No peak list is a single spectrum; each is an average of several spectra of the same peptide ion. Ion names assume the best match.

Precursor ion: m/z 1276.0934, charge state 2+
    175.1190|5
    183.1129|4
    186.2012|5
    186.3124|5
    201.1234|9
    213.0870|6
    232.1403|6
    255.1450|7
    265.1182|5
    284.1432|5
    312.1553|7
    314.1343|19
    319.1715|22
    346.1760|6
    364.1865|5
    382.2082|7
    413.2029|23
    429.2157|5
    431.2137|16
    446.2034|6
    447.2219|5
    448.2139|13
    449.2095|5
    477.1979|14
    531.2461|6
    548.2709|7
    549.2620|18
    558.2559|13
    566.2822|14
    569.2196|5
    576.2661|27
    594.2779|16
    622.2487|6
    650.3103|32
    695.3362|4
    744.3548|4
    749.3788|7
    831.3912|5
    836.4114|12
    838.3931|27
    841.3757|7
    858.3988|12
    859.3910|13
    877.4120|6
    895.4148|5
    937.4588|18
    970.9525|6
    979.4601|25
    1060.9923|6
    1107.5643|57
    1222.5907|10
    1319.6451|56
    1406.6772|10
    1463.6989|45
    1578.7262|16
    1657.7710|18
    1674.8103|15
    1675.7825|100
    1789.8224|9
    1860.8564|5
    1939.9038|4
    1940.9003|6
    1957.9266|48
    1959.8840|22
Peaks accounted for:
175.12 → y1
232.14 → y2
319.17 → y3
448.21 → y4
549.26 → y5
650.31 → y6
749.38 → y7
836.41 → y8
937.46 → y9
1107.56 → y11
1222.59 → y12
1319.65 → y13
1406.68 → y14
1463.70 → y15
1578.73 → y16
1675.78 → y17
838.39 → y17 2+
1789.82 → y18
895.41 → y18 2+
1860.86 → y19
1957.93 → y20
979.46 → y20 2+
1060.99 → y21 2+
201.12 → b2
431.21 → b4
594.28 → b5
1657.77 → y17-H2O
1939.90 → y20-H2O
1940.90 → y20-NH3
970.95 → y20-NH3 2+
183.11 → b2-H2O
312.16 → b3-H2O
413.20 → b4-H2O
576.27 → b5-H2O
744.35 → b7-H2O
858.40 → b8-H2O
859.39 → b8-NH3
566.28 → a5
213.09 → internal PN(+0.98)
265.12 → internal TY
446.20 → internal YPAN
569.22 → internal PN(+0.98)GSPN(+0.98)
449.21 → y4 M+1
First choice: VTETYPANPN(+0.98)GSPN(+0.98)GITSVTTESGR - firm
PTMs: deamidation on N10 and deamidation on N14 | Elemental formula: C106H167N29O44 | Theoretical neutral mass: 2550.1722 Da | Matched intensity: 82% | Bonds covered: 21 of 24 | Order not fixed by the main ion series: V1-T2, E3-T4, G15-I16

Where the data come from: Taxonomy: Escherichia coli. Dissociation method: HCD.